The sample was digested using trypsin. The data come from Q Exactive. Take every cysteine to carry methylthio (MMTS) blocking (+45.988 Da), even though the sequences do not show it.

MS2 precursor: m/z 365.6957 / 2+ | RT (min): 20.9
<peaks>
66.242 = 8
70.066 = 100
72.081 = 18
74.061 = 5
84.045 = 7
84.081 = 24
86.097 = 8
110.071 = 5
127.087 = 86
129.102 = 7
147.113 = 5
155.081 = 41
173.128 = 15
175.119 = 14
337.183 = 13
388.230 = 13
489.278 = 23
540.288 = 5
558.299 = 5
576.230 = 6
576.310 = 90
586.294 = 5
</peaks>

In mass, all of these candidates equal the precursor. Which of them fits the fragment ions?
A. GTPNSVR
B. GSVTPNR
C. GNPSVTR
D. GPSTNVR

Answer D: GPSTNVR.

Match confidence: 99%
What each peak is: [(175.119, "y_1"), (388.230, "y_3"), (489.278, "y_4"), (576.310, "y_5"), (337.183, "y_6(2+)"), (155.081, "b_2"), (558.299, "y_5-H2O"), (127.087, "a_2"), (70.066, "P immonium"), (72.081, "V immonium"), (74.061, "T immonium")]